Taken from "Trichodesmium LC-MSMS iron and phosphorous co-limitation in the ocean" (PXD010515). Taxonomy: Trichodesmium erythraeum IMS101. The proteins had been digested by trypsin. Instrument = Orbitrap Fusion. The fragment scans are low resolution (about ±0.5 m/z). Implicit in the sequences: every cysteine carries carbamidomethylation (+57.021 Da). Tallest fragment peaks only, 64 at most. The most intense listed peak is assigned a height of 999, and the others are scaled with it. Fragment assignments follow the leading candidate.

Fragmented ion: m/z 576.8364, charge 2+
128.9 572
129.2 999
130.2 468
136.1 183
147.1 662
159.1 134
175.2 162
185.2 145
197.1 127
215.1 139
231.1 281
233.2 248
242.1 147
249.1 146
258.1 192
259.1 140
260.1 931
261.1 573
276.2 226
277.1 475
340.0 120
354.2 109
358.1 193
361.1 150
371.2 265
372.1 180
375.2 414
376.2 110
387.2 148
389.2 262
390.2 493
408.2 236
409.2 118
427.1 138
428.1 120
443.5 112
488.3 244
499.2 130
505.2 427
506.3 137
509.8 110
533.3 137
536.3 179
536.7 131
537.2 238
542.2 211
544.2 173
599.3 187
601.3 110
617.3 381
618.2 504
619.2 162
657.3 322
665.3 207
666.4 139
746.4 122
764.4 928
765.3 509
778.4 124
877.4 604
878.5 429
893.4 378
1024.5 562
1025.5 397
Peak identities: 147.1 [y1 +K]; 260.1 [y2 +L]; 375.2 [y3 +D]; 488.3 [y4 +I]; 617.3 [y5 +E]; 764.4 [y6 +F]; 877.4 [y7 +I]; 1024.5 [y8 +F]; 276.2 [b2 +KF]; 389.2 [b3 +I]; 536.3 [b4 +F]; 665.3 [b5 +E]; 778.4 [b6 +I]; 893.4 [b7 +D]; 242.1 [y2-H2O]; 358.1 [y3-NH3]; 599.3 [y5-H2O]; 746.4 [y6-H2O]; 258.1 [b2-H2O]; 371.2 [b3-H2O]; 361.1 [a3]; 376.2 [y3 isotope]; 765.3 [y6 isotope]; 878.5 [y7 isotope]; 1025.5 [y8 isotope]
Peptide: KFIFEIDLK
Conf.: 0.99
Molecular formula: C57H89N11O14
Precursor mass error: -0.7 ppm
Intensity explained: 48%
Backbone bonds with an ion: 8 of 8
Protein's organism: Trichodesmium erythraeum
Neutral mass: 1151.658 Da
Order taken from the database: none